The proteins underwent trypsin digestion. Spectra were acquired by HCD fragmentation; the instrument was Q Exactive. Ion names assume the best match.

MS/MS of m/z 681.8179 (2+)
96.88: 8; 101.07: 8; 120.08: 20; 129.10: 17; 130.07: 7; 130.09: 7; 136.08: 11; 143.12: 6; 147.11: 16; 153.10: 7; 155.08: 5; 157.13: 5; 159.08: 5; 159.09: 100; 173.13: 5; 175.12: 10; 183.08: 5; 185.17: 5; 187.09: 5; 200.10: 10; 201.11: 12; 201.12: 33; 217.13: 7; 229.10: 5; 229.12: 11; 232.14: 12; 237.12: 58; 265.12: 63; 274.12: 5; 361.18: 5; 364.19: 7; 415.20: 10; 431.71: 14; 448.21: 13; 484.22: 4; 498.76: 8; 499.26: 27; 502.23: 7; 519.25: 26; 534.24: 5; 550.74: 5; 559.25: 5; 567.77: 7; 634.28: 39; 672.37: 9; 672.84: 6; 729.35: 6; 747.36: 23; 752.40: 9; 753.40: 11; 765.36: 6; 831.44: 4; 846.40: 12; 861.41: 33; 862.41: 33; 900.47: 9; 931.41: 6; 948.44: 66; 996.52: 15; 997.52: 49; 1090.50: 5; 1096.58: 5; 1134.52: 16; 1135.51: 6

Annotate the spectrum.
{"y1": 175.12, "y2": 232.14, "y3": 361.18, "y4": 448.21, "y5": 519.25, "y6": 634.28, "y7": 747.36, "y8": 861.41, "y9": 948.44, "y10": 1134.52, "y10++": 567.77, "b2": 229.12, "b3": 415.20, "b4": 502.23, "b6": 729.35, "y9-NH3": 931.41, "y10-NH3++": 559.25, "b4-H2O": 484.22, "a2": 201.12, "internal-AS": 159.08, "internal-WS": 274.12, "imm W": 159.09, "y8 iso1": 862.41}

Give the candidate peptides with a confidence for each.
{"DLWSNLDASEGR": 0.99}

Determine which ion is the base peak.
The peak at m/z 159.09 comes from imm W, that is, the immonium ion of tryptophan.

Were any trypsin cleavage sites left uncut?
None were missed.